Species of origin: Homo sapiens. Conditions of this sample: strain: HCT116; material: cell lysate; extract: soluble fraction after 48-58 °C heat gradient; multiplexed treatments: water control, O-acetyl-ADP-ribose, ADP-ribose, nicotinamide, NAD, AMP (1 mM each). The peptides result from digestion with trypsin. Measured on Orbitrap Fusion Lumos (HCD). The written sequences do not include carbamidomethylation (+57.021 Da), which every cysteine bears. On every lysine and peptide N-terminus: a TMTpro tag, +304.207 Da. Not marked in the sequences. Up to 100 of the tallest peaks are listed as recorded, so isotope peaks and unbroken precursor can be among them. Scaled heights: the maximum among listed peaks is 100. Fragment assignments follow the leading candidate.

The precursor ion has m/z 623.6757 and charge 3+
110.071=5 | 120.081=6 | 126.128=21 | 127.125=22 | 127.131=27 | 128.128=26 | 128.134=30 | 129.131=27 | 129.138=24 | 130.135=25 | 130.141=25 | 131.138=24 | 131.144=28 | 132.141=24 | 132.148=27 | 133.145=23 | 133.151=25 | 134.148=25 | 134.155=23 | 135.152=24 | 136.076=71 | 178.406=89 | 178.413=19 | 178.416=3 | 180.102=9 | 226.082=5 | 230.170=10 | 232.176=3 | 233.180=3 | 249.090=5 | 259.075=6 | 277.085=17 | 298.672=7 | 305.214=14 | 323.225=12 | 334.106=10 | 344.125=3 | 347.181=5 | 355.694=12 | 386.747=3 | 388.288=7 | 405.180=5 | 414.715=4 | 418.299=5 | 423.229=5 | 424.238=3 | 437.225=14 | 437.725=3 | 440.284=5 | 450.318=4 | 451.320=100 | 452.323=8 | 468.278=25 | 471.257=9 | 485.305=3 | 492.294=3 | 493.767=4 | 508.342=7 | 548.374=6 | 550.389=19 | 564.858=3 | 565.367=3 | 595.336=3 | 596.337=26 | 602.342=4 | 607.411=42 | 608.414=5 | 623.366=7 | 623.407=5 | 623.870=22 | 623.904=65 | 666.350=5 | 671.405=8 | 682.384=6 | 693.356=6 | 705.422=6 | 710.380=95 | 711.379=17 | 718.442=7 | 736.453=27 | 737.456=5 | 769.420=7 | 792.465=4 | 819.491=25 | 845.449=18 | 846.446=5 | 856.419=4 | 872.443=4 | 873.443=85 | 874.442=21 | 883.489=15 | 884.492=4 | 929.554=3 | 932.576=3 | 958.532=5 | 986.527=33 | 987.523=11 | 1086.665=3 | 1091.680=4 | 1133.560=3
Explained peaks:
451.320: y1
550.389: y2
607.411: y3
736.453: y4
883.489: y5
468.278: b1
596.337: b2
710.380: b3
873.443: b4
986.527: b5
1133.560: b6
718.442: y4-H2O
819.491: y5-CH4SO
932.576: y6-CH4SO
693.356: b3-NH3
856.419: b4-NH3
440.284: a1
682.384: a3
845.449: a4
958.532: a5
602.342: parent-CH4SO+++
249.090: int(M[Oxidation]E-CO)
259.075: int(M[Oxidation]E-H2O)
277.085: int(M[Oxidation]E)
334.106: int(M[Oxidation]EG)
136.076: Imm-Y
305.214: cleaved tag
126.128: reporter ion
127.125: reporter ion
127.131: reporter ion
128.128: reporter ion
128.134: reporter ion
129.131: reporter ion
129.138: reporter ion
130.135: reporter ion
130.141: reporter ion
131.138: reporter ion
131.144: reporter ion
132.141: reporter ion
132.148: reporter ion
133.145: reporter ion
133.151: reporter ion
134.148: reporter ion
134.155: reporter ion
135.152: reporter ion
452.323: y1 13C
608.414: y3 13C
711.379: b3 13C
737.456: y4 13C
846.446: a4 13C
874.442: b4 13C
884.492: y5 13C
987.523: b5 13C
Interpretation: YQNYIM[Oxidation]EGVK (very high)
PTMs: oxidation on M6
Precursor mass error: +2.9 ppm
Matched intensity: 74%
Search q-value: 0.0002
Species: Homo sapiens
Residues whose order the peaks leave open: none